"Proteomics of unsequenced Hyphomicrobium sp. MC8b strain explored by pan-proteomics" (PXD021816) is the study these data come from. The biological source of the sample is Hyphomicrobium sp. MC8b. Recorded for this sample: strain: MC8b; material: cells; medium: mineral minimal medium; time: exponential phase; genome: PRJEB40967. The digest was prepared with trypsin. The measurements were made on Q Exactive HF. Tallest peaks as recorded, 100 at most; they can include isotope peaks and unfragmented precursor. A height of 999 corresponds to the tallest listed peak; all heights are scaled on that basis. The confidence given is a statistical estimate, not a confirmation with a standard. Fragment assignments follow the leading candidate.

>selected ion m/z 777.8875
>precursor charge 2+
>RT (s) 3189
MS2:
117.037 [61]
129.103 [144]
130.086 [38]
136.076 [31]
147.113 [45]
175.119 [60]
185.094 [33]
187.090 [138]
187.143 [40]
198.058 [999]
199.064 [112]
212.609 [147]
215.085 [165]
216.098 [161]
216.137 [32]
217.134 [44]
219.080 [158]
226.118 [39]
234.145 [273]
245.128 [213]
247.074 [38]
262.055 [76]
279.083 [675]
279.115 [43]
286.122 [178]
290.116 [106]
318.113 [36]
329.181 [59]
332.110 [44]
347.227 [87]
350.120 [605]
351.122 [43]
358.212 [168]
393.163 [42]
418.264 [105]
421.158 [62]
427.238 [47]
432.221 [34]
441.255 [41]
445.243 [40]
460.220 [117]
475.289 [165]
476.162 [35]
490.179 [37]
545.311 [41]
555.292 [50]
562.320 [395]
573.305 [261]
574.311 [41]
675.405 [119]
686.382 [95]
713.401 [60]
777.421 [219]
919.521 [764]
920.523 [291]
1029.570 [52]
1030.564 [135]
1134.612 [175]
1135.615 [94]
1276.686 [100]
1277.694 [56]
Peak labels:
y_1-H2O: 129.103
y_1-NH3: 130.086
y_1: 147.113
b_2-CH4SO: 215.085
int. SQ: 216.098
y_2-H2O: 216.137
int. PF-CO: 217.134
int. M[+15.9949]A: 219.080
int. QP: 226.118
y_2: 234.145
int. PF: 245.128
b_2: 279.083
b_3-CH4SO: 286.122
int. M[+15.9949]AA: 290.116
int. ISGA: 329.181
b_3-H2O: 332.110
y_3: 347.227
b_3: 350.120
b_3 iso1: 351.122
int. PFI: 358.212
a_4: 393.163
y_4: 418.264
b_4: 421.158
int. PFIS: 445.243
int. SQPF: 460.220
y_5: 475.289
b_5-H2O: 490.179
y_6: 562.320
int. PFISGA: 573.305
int. PFISGA iso1: 574.311
y_7: 675.405
y_9: 919.521
y_9 iso1: 920.523
y_10-H2O: 1029.570
y_10-NH3: 1030.564
y_11: 1134.612
y_11 iso1: 1135.615
y_13: 1276.686
y_13 iso1: 1277.694
Proposed peptide: MM[+15.9949]AASQPFISGAISK
ID confidence: moderate, 75%
Alternatives: M[+15.9949]MAASQPFISGAISK - very weak, 20%